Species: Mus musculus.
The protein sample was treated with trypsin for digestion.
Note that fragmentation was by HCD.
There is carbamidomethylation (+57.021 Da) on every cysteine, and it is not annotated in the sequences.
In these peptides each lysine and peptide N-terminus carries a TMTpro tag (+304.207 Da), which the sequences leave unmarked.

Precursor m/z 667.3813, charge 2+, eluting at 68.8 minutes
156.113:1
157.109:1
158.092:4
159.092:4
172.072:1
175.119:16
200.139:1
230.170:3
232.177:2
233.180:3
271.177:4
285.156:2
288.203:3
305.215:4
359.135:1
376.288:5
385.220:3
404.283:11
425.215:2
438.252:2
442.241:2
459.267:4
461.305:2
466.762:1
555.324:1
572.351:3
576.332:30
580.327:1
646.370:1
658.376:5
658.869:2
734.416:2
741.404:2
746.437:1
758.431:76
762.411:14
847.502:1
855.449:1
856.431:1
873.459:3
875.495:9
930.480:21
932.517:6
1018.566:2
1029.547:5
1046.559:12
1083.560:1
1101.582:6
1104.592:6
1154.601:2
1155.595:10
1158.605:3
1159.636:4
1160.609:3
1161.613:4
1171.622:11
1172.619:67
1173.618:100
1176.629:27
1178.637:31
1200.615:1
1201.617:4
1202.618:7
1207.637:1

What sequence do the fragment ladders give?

The neutral mass calculated from the precursor m/z 667.3813 and charge 2+ is 1332.748 Da.

y ladder, starting at 19.018 for water plus a proton, read from the C-terminus:
y1 175.119: +156.101 = R
y2 288.203: +113.084 = L/I
y4 459.267: +171.064 = a gap that may be G + N (this step gives no order)
y5 572.351: +113.084 = L/I
y6 758.431: +186.080 = W
y7 873.459: +115.028 = D
y8 930.480: +57.021 = G
What remains between the final y ion and the whole peptide (MH+)? 403.28 = V with the terminal +304.21

b ladder, starting at 1.007 for a proton, read from the N-terminus:
b1 404.283: +403.276 = V with the terminal +304.21
b2 461.305: +57.022 = G
b3 576.332: +115.027 = D
b4 762.411: +186.079 = W
b5 875.495: +113.084 = L/I
b6 932.517: +57.022 = G
b7 1046.559: +114.042 = N
b8 1159.636: +113.077 = L/I
Step from the final b ion to the whole peptide (MH+ - H2O): 156.11 = R

The peptide matched here is VGDWLGNIR; its mass is calculated as 1332.747 Da. The mass differences alone cannot distinguish L from I.

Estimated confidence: 99%
Peak identities: 157.109 (y1-18), 158.092 (y1-17), 159.092 (immonium W), 172.072 (int(GN)), 175.119 (y1), 271.177 (y2-17), 285.156 (int(LGN)), 288.203 (y2), 305.215 (whole tag), 359.135 (int(GDW)), 376.288 (a1), 385.220 (y3-17), 404.283 (b1), 442.241 (y4-17), 459.267 (y4), 461.305 (b2), 555.324 (y5-17), 572.351 (y5), 576.332 (b3), 658.376 (parent-18^2), 658.869 (parent-17^2), 734.416 (a4), 741.404 (y6-17), 758.431 (y6), 762.411 (b4), 847.502 (a5), 855.449 (y7-18), 856.431 (y7-17), 873.459 (y7), 875.495 (b5), 930.480 (y8), 932.517 (b6), 1018.566 (a7), 1046.559 (b7), 1159.636 (b8)